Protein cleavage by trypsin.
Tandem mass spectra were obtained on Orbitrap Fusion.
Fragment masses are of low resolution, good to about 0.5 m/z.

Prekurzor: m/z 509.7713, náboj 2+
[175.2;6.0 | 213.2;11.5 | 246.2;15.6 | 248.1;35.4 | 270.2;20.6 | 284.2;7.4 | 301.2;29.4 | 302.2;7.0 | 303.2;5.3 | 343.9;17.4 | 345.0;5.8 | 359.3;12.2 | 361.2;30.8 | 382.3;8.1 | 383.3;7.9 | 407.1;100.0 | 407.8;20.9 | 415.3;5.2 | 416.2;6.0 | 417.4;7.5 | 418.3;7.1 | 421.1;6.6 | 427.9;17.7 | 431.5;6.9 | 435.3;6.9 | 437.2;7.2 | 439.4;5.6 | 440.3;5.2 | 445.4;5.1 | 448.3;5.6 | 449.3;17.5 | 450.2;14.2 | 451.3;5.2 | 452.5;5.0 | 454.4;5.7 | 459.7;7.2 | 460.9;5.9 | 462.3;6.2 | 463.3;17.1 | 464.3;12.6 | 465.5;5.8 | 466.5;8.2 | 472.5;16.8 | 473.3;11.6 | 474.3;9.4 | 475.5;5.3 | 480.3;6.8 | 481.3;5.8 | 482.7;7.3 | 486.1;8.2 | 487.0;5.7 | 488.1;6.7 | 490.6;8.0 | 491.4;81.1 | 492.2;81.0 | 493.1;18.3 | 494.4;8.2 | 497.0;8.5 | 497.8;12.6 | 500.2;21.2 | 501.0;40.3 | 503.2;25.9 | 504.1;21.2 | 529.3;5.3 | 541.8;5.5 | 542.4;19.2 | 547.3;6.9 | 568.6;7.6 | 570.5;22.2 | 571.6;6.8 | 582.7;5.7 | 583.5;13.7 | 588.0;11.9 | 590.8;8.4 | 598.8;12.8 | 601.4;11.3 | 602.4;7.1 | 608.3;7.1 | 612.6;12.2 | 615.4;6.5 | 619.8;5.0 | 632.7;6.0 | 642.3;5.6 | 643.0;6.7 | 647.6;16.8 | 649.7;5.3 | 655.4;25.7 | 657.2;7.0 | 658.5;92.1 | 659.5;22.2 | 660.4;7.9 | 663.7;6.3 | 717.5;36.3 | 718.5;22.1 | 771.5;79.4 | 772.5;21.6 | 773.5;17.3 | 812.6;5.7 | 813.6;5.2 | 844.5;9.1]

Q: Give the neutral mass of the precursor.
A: It is 1017.528 Da, since (m/z − 1.00728) × 2 gives that value.

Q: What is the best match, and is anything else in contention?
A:
1. SC(cam)IGELLAR (high)

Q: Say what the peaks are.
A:
175.2	y1
246.2	y2
248.1	b2
301.2	y5^2+
359.3	y3
361.2	b3
466.5	y8^2+
472.5	y4
501.0	precursor-H2O^2+
529.3	b5-H2O
547.3	b5
601.4	y5
642.3	b6-H2O
658.5	y6
659.5	y6 iso1
771.5	y7
772.5	y7 iso1
844.5	b8

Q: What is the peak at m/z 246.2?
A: The peak at m/z 246.2 is assigned to y2, which represents the last 2 residues (AR), charge 1+.